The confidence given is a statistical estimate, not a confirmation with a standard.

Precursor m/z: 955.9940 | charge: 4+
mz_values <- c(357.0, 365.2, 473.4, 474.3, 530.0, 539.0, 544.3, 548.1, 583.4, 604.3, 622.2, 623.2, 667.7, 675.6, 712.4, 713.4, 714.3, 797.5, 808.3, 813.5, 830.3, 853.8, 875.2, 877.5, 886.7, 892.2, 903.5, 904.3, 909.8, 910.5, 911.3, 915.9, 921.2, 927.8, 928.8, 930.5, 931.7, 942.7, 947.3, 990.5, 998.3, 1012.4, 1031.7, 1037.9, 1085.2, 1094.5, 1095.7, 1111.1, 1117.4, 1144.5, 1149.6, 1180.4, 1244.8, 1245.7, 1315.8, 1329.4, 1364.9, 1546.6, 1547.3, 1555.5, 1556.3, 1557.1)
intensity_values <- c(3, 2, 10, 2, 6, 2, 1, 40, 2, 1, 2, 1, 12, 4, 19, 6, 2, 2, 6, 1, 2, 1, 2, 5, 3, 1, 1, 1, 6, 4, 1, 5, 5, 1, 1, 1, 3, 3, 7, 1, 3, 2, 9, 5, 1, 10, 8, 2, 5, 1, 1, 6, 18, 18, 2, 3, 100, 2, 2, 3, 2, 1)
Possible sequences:
#1 (+229.16)-LPEDDEPPARPPAPAGAS(+79.97)PLAEPAAPPSTPAAPK(+229.16) (prob. 90%)
Error: -0.6 ppm
Matched intensity: 34%
Bonds covered: 5 of 33
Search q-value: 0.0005
Protein's organism: Mus musculus
Order not shown by the fragments: L1-R10, P11-E22, P23-A25, P26-T29, P30-A32, P33-K34
Fragment matches: 473.4 -> y2 +PK(+229.16); 712.4 -> y5 +PAA; 357.0 -> y5++; 1094.5 -> y9; 548.1 -> y9++; 667.7 -> y12++ +PAA; 675.6 -> b10++; 1244.8 -> b22++; 942.7 -> y18-H3PO4++; 910.5 -> b6-H2O; 474.3 -> y2 isotope; 713.4 -> y5 isotope; 911.3 -> b6-H2O isotope

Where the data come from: Sample source (organism): Mus musculus. The digestion used trypsin. Fragmentation = CID. Fragment masses are of low resolution, good to about 0.5 m/z.